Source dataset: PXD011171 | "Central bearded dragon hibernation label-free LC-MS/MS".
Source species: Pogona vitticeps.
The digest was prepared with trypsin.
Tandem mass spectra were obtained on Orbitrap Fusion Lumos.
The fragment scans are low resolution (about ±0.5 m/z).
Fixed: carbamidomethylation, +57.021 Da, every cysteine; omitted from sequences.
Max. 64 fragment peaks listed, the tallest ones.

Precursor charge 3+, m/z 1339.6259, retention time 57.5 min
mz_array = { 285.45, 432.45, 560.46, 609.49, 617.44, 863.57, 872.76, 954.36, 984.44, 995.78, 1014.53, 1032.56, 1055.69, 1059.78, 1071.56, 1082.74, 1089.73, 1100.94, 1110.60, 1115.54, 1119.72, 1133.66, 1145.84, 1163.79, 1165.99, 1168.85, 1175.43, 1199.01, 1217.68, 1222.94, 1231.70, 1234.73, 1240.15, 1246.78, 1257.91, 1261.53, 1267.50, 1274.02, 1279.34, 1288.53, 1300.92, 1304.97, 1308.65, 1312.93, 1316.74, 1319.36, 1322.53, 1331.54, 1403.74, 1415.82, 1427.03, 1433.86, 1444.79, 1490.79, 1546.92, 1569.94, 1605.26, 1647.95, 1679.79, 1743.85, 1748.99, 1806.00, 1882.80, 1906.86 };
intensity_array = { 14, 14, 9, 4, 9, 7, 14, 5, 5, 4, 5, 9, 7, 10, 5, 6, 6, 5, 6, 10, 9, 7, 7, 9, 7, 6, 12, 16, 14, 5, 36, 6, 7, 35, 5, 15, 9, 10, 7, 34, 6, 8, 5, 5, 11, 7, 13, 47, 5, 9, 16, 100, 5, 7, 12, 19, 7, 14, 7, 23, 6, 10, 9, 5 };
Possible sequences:
1. QSSASGYQAPSTPSFPVSPAYYPGVSSPHSSSPDSAIYR (good)
PTMs: none; Precursor error: +1.4 ppm; Share of listed intensity explained: 23%; Protein match: Tensin-1 isoform X1 (TNS1, A0A6J0UJ78); Protein positions: 1503-1541; Organism: Pogona vitticeps; Measured neutral mass: 4015.856 Da; Order taken from the database: Q1-Q8, A9-T12, P13-F15, P16-S18, P19-Y21, P23-V25, P28-H29, S30-D34, S35-R39
Peaks accounted for: 1331.54 (b14-H2O) | 1743.85 (y17) | 1427.03 (y27^2) | 1261.53 (y24^2) | 872.76 (y17^2) | 1316.74 (y12) | 1119.72 (y21^2) | 1490.79 (y14) | 1605.26 (y31^2) | 1110.60 (y21-H2O^2) | 1082.74 (y10) | 1906.86 (y18) | 1403.74 (y13) | 609.49 (y5)